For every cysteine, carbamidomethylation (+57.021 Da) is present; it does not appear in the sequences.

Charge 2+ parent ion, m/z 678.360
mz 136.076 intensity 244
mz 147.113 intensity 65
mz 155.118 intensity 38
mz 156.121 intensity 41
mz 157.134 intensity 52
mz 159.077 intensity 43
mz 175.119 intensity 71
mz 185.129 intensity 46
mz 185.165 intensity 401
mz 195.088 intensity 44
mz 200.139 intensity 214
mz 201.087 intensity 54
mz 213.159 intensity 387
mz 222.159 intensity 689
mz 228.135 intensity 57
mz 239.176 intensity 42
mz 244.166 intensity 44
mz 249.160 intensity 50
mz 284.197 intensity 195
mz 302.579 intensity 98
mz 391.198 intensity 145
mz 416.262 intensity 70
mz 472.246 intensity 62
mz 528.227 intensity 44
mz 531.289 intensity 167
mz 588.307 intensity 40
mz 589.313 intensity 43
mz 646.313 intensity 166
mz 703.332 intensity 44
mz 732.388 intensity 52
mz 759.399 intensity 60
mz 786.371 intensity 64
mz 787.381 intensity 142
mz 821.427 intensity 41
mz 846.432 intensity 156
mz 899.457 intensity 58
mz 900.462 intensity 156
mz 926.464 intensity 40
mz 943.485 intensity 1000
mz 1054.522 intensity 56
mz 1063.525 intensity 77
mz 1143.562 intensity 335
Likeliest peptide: LVAEPSIDDQIR
Estimated probability: 99%
Modified residues: none; Chemical formula: C58H98N16O21; Monoisotopic mass: 1354.7092 Da; Bond coverage: 9 of 11; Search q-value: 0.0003; Source protein: Exportin-2 (KK1_000822, A0A151SIL6); Protein positions: 49-60; Species: Cajanus cajan; Observed mass: 1354.705 Da; Order not shown by the fragments: L1-V2, Q10-I11
Fragment matches:
mz 136.076 intensity 244 none
mz 147.113 intensity 65 none
mz 155.118 intensity 38 none
mz 156.121 intensity 41 none
mz 157.134 intensity 52 none
mz 159.077 intensity 43 none
mz 175.119 intensity 71 y1
mz 185.129 intensity 46 none
mz 185.165 intensity 401 a2
mz 195.088 intensity 44 none
mz 200.139 intensity 214 none
mz 201.087 intensity 54 int AE
mz 213.159 intensity 387 b2
mz 222.159 intensity 689 none
mz 228.135 intensity 57 none
mz 239.176 intensity 42 none
mz 244.166 intensity 44 none
mz 249.160 intensity 50 none
mz 284.197 intensity 195 b3
mz 302.579 intensity 98 none
mz 391.198 intensity 145 none
mz 416.262 intensity 70 y3
mz 472.246 intensity 62 y8++
mz 528.227 intensity 44 int PSIDD
mz 531.289 intensity 167 y4
mz 588.307 intensity 40 none
mz 589.313 intensity 43 none
mz 646.313 intensity 166 y5
mz 703.332 intensity 44 none
mz 732.388 intensity 52 none
mz 759.399 intensity 60 y6
mz 786.371 intensity 64 none
mz 787.381 intensity 142 none
mz 821.427 intensity 41 none
mz 846.432 intensity 156 y7
mz 899.457 intensity 58 none
mz 900.462 intensity 156 none
mz 926.464 intensity 40 y8-NH3
mz 943.485 intensity 1000 y8
mz 1054.522 intensity 56 y9-H2O
mz 1063.525 intensity 77 none
mz 1143.562 intensity 335 y10

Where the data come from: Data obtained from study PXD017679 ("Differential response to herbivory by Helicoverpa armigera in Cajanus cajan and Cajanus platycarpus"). The sample material stems from Cajanus cajan. Sample conditions: material: leaf. Digestion enzyme: trypsin. Acquired on Q Exactive HF.